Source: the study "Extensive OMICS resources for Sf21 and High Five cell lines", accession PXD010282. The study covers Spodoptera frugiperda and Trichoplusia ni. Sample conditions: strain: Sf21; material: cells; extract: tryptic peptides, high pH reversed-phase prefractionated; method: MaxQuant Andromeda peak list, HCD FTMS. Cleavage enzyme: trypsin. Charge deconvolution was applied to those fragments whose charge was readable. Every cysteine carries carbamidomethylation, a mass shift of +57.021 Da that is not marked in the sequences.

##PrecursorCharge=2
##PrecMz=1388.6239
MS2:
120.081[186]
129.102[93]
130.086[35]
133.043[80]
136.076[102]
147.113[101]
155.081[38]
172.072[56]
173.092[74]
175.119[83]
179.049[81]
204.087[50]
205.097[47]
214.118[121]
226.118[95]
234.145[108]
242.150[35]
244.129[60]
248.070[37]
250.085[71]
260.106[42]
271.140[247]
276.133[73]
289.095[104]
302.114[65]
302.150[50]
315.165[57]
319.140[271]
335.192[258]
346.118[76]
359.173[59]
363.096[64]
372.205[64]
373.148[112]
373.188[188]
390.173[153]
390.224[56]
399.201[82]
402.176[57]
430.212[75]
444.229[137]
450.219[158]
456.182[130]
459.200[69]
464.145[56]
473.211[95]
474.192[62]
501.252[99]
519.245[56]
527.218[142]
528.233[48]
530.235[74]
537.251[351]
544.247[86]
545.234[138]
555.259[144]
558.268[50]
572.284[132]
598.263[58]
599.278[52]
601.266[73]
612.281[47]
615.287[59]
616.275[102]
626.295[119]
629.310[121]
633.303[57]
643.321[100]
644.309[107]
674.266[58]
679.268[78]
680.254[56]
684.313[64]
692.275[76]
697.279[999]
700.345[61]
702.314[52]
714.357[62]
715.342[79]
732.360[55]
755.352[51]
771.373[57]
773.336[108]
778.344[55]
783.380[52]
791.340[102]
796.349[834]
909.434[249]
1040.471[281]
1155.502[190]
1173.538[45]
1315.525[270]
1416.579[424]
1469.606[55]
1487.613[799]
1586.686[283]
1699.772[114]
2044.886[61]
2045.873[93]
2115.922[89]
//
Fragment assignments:
  147.113 y1
  234.145 y2
  335.192 y3
  450.219 y4
  537.251 y5
  697.279 y6
  796.349 y7
  909.434 y8
  1040.471 y9
  1155.502 y10
  1315.525 y11
  1416.579 y12
  1487.613 y13
  1586.686 y14
  1699.772 y15
  2044.886 y18
  2115.922 y19
  214.118 b2
  271.140 b3
  732.360 b8
  129.102 y1-H2O
  130.086 y1-NH3
  519.245 y5-H2O
  679.268 y6-H2O
  680.254 y6-NH3
  778.344 y7-H2O
  1469.606 y13-H2O
  572.284 b6-H2O
  643.321 b7-H2O
  644.309 b7-NH3
  714.357 b8-H2O
  715.342 b8-NH3
  771.373 b9-H2O
  1173.538 b12-NH3
  155.081 internal-AT-H2O
  172.072 internal-NG
  173.092 internal-AT
  205.097 internal-GF
  226.118 internal-ATA-H2O
  242.150 internal-QL
  244.129 internal-ATA
  248.070 internal-CS
  260.106 internal-VC
  276.133 internal-GFA
  289.095 internal-CQ
  315.165 internal-ATAA
  319.140 internal-NGF
  346.118 internal-GCQ
  363.096 internal-CSD
  373.188 internal-IVC
  459.200 internal-GCQL
  464.145 internal-CSDT
  501.252 internal-CQLV
  120.081 imm(F)
  133.043 imm(C(cam))
  2045.873 y18 M+1
First choice: VNGFATAAGCQLVATCDMIVCSDTSK
Confidence in the match: 99%
PTMs: only the fixed ones | Error: -0.1 ppm | Explained intensity: 71% | Cleavages seen: 19 of 25 | Measured neutral mass: 2775.233 Da | Order not fixed by the main ion series: V1-N2, F4-A7, G9-Q11